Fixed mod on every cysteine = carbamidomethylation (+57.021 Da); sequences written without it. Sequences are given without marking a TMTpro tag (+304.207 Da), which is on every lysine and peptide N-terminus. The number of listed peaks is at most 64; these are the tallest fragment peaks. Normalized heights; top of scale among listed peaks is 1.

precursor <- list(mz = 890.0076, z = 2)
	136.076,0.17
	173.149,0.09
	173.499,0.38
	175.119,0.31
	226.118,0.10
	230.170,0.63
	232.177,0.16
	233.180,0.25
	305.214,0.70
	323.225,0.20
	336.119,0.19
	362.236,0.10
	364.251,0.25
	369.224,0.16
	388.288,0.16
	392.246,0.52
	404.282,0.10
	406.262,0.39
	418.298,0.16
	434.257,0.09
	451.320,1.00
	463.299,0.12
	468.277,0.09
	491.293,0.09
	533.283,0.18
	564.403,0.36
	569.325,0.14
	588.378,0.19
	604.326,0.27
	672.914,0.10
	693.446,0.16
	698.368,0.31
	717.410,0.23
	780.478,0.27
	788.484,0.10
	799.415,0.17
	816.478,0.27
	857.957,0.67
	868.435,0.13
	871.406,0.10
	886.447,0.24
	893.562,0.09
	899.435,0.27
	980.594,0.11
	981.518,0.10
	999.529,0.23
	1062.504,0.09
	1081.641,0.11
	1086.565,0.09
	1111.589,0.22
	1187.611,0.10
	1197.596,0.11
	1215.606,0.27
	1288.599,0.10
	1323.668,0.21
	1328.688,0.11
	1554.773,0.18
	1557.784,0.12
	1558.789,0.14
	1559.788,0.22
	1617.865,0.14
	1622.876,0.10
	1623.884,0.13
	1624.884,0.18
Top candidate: TYETSLSEIK (99%)
Modified residues: only the fixed ones | Chemical formula: C67[13C]14H133N13[15N]4O26 | Calculated monoisotopic mass: 1777.9959 Da | Intensity explained: 39% | Bond coverage: 9 of 9 | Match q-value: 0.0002
Explained peaks:
	136.076,0.17 imm Y
	173.149,0.09 n/a
	173.499,0.38 n/a
	175.119,0.31 n/a
	226.118,0.10 n/a
	230.170,0.63 n/a
	232.177,0.16 n/a
	233.180,0.25 n/a
	305.214,0.70 cleaved tag
	323.225,0.20 n/a
	336.119,0.19 n/a
	362.236,0.10 n/a
	364.251,0.25 n/a
	369.224,0.16 n/a
	388.288,0.16 n/a
	392.246,0.52 n/a
	404.282,0.10 n/a
	406.262,0.39 b1+
	418.298,0.16 n/a
	434.257,0.09 n/a
	451.320,1.00 y1+
	463.299,0.12 n/a
	468.277,0.09 n/a
	491.293,0.09 n/a
	533.283,0.18 n/a
	564.403,0.36 y2+
	569.325,0.14 b2+
	588.378,0.19 n/a
	604.326,0.27 n/a
	672.914,0.10 n/a
	693.446,0.16 y3+
	698.368,0.31 b3+
	717.410,0.23 n/a
	780.478,0.27 y4+
	788.484,0.10 n/a
	799.415,0.17 b4+
	816.478,0.27 n/a
	857.957,0.67 n/a
	868.435,0.13 b5-H2O+
	871.406,0.10 n/a
	886.447,0.24 b5+
	893.562,0.09 y5+
	899.435,0.27 n/a
	980.594,0.11 y6+
	981.518,0.10 b6-H2O+
	999.529,0.23 b6+
	1062.504,0.09 n/a
	1081.641,0.11 y7+
	1086.565,0.09 b7+
	1111.589,0.22 n/a
	1187.611,0.10 a8+
	1197.596,0.11 b8-H2O+
	1215.606,0.27 b8+
	1288.599,0.10 n/a
	1323.668,0.21 n/a
	1328.688,0.11 b9+
	1554.773,0.18 n/a
	1557.784,0.12 n/a
	1558.789,0.14 n/a
	1559.788,0.22 n/a
	1617.865,0.14 n/a
	1622.876,0.10 n/a
	1623.884,0.13 n/a
	1624.884,0.18 n/a

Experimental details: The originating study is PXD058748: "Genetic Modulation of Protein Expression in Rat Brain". Sample species: Rattus norvegicus. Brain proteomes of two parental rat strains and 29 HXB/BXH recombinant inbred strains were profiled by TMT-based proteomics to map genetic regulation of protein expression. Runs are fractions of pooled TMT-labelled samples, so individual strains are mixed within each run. Sample conditions: material: whole brain. The sample was digested using trypsin. Which instrument and fragmentation? Orbitrap Fusion and HCD.